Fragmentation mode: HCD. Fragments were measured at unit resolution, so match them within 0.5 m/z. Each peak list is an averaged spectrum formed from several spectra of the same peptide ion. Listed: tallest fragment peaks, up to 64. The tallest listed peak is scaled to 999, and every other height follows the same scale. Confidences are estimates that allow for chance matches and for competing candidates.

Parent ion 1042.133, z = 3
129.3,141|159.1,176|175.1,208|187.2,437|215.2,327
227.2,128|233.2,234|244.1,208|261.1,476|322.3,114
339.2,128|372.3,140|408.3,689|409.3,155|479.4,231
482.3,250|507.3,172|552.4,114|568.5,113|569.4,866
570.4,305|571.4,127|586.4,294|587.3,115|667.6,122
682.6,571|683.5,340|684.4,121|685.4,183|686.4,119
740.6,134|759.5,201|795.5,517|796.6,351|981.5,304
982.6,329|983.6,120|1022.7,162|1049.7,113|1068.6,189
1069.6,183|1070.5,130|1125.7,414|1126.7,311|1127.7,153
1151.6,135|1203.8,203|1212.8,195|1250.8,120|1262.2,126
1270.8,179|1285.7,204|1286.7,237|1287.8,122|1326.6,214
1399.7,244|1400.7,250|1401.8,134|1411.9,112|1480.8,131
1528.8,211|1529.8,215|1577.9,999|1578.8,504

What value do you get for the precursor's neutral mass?
Multiplying (m/z − 1.00728) by 3 gives a neutral mass of 3123.377 Da.

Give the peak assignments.
175.1 -> y1 | 322.3 -> y2 | 482.3 -> y3 | 569.4 -> y4 | 682.6 -> y5 | 795.5 -> y6 | 981.5 -> y7 | 1068.6 -> y8 | 1125.7 -> y9 | 1285.7 -> y10 | 1399.7 -> y11 | 1528.8 -> y12 | 215.2 -> b2 | 586.4 -> b5 | 685.4 -> b6 | 552.4 -> y4-NH3 | 740.6 -> b14-H2O++ | 187.2 -> a2 | 159.1 -> W immonium | 570.4 -> y4 iso1 | 587.3 -> b5 iso1 | 1126.7 -> y9 iso1 | 1400.7 -> y11 iso1 | 1529.8 -> y12 iso1

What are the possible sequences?
DVDQQVQSQHSSASVENC[Carbamidomethyl]GSWLLSC[Carbamidomethyl]FR [confident, 99%]